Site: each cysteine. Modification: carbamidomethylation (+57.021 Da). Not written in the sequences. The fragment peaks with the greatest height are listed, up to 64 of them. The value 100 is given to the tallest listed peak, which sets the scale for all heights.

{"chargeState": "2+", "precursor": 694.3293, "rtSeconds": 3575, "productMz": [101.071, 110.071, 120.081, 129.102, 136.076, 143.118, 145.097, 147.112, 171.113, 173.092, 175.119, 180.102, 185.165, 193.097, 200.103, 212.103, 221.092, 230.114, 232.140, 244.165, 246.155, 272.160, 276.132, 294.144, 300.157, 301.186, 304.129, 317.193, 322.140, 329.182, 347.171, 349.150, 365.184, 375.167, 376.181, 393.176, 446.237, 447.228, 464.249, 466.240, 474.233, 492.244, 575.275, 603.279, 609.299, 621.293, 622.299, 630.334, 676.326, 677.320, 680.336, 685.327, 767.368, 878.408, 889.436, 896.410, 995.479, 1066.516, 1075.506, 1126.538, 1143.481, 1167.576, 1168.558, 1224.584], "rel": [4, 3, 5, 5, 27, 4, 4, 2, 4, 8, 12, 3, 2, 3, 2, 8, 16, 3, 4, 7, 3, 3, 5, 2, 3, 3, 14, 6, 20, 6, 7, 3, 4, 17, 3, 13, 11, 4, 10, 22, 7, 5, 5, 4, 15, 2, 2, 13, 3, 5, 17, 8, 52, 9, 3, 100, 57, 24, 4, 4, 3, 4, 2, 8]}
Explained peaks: 175.119 is y1 +R; 246.155 is y2 +A; 317.193 is y3 +A; 446.237 is y4 +E; 609.299 is y5 +Y; 680.336 is y6 +A; 767.368 is y7 +S; 896.410 is y8 +E; 995.479 is y9 +V; 1066.516 is y10 +A; 1224.584 is y12 +GT; 221.092 is b2 +YG; 322.140 is b3 +T; 393.176 is b4 +A; 492.244 is b5 +V; 621.293 is b6 +E; 878.408 is y8-H2O; 575.275 is y11-H2O(2+); 304.129 is b3-H2O; 375.167 is b4-H2O; 474.233 is b5-H2O; 603.279 is b6-H2O; 193.097 is a2; 294.144 is a3; 365.184 is a4; 464.249 is a5; 685.327 is precursor-H2O(2+); 143.118 is AV-CO internal; 145.097 is TA-CO internal; 171.113 is AV internal; 173.092 is TA internal; 212.103 is GTA-H2O internal; 230.114 is GTA internal; 272.160 is TAV internal; 300.157 is AVE internal; 329.182 is GTAV internal; 136.076 is imm(Y)
Best hit: YGTAVESAYEAAR, near certain
Calculated monoisotopic mass: 1386.6416 Da
Error: +1.8 ppm
Share of listed intensity explained: 80%
Cleavages seen: 12 of 12
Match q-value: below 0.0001
Measured neutral mass: 1386.644 Da
Order not fixed by the main ion series: none

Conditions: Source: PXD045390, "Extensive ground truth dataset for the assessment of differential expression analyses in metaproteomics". The proteins were cleaved with trypsin. The instrument in this experiment was Orbitrap Exploris 480; ions were fragmented by HCD.